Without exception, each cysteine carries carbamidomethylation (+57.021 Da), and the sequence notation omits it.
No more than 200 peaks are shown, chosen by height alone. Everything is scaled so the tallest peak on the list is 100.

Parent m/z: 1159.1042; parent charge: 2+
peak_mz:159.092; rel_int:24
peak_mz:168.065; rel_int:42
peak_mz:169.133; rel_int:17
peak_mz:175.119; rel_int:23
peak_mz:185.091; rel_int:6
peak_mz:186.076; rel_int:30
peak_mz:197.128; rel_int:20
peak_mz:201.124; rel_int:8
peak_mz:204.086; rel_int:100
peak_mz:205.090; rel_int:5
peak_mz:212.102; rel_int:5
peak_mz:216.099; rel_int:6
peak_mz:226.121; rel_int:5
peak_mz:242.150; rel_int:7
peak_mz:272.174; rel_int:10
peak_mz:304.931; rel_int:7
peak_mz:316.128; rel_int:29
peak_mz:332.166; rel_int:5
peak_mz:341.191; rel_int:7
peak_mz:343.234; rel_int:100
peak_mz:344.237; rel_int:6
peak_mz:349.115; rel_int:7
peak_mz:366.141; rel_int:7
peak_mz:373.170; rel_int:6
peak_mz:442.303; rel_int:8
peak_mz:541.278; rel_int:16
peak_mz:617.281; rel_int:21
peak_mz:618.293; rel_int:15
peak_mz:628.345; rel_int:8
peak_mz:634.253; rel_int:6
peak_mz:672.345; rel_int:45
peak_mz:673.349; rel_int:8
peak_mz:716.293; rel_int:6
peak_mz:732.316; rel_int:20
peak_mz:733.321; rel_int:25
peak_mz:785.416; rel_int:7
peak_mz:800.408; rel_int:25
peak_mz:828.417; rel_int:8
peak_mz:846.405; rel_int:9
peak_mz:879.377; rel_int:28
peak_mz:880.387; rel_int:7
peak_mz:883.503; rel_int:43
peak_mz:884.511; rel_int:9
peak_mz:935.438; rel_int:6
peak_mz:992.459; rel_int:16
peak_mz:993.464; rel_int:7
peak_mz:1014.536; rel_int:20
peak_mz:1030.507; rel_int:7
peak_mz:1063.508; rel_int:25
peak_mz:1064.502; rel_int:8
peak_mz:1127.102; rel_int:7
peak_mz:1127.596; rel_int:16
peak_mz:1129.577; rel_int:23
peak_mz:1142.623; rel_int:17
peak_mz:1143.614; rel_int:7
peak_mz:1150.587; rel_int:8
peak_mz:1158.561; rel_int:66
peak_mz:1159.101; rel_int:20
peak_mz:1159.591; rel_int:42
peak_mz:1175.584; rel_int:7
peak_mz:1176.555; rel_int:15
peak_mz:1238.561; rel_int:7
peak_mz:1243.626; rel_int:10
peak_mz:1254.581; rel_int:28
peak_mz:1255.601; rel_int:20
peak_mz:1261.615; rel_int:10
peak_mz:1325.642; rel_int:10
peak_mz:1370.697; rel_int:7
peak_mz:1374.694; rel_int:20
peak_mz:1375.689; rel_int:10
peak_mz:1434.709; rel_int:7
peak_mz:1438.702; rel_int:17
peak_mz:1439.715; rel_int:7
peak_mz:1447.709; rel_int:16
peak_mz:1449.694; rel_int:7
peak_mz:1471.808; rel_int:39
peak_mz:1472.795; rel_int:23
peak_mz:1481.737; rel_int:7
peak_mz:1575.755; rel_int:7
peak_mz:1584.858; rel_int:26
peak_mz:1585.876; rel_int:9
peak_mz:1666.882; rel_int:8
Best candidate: DGISNM(ox)VISEIKMPTGWVPVK
Estimated confidence: fairly high
Modifications: oxidation on M6 | Chemical formula: C103H169N25O31S2 | Mass error: +3.5 ppm | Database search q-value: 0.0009 | Order not shown by the fragments: D1-S4, N5-M6, S9-I11, P14-W17, P19-K21
Fragment annotation: 159.092 = W immonium | 343.234 = y3 | 344.237 = y3 isotope | 349.115 = internal SNM(ox) | 373.170 = b4 | 442.303 = y4 | 541.278 = internal PTGWV | 634.253 = b6 | 716.293 = b7-NH3 | 733.321 = b7 | 846.405 = b8 | 883.503 = y8 | 884.511 = y8 isotope | 1014.536 = y9 | 1127.102 = precursor-CH4SO^2 | 1127.596 = precursor-CH4SO^2 isotope | 1142.623 = y10 | 1150.587 = precursor-NH3^2 | 1159.101 = precursor^2 | 1175.584 = b11 | 1370.697 = b13-CH4SO | 1434.709 = b13 | 1471.808 = y13 | 1584.858 = y14

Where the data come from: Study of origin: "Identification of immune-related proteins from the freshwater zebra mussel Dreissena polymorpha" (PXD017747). The sample was taken from Dreissena polymorpha. Enzyme used for proteolysis: trypsin. What were the spectra measured on? Q Exactive HF.